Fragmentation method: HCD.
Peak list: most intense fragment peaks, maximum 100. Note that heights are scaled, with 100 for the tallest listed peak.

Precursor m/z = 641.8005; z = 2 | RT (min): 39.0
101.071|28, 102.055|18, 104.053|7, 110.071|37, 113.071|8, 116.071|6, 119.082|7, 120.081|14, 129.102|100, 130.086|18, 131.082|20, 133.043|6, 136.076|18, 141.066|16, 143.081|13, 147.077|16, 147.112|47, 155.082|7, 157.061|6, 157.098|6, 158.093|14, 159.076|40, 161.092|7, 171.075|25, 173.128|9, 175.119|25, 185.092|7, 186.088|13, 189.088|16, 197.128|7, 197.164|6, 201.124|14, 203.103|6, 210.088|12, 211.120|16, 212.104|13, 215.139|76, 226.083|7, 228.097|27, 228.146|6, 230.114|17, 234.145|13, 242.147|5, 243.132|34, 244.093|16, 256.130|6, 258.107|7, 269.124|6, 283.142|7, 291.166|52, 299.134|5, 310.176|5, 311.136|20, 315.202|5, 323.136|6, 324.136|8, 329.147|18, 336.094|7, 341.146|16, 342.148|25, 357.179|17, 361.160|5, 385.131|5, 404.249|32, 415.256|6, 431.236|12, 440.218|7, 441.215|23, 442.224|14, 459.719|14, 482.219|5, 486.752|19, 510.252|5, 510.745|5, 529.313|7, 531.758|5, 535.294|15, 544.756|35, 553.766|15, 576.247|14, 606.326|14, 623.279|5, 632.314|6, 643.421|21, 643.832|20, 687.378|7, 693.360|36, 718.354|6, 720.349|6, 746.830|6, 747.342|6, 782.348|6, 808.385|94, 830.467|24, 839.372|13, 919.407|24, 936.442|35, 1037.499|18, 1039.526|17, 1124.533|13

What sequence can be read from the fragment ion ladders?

With a charge of 2+, the precursor at m/z 641.8005 amounts to 1281.586 Da as a neutral molecule.

Here is the y series, read from the C-terminus and starting from water plus a proton (19.018):
y1 147.112: +128.094 = K
y2 234.145: +87.033 = S
y3 291.166: +57.021 = G
y4 404.249: +113.083 = L/I
y5 535.294: +131.045 = M
y6 606.326: +71.032 = A
y7 693.360: +87.034 = S
y8 808.385: +115.025 = D
y9 936.442: +128.057 = Q
y10 1037.499: +101.057 = T
Remainder from the last y ion to MH+: 245.09 = a gap (could be M + N, in either order)

These singly charged ions give only part of the sequence: (245.09 Da)TQDSAMLGSK. L is written for L/I.

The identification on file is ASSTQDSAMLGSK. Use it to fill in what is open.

245.09 = ASS (calculated 245.101)
Whole peptide: calculated 1281.587 Da, measured 1281.586.

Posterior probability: 0.99
Peak labels: 129.10 y1-H2O; 808.39 y8; 291.17 y3; 147.11 y1; 159.08 b2; 693.36 y7; 936.44 y9; 404.25 y4; 101.07 immonium Q; 228.10 b3-H2O; 131.08 a2; 130.09 y1-NH3; 1037.50 y10; 329.15 b4-H2O; 141.07 b2-H2O; 535.29 y5; 459.72 y9-H2O++; 606.33 y6; 234.15 y2; 104.05 immonium M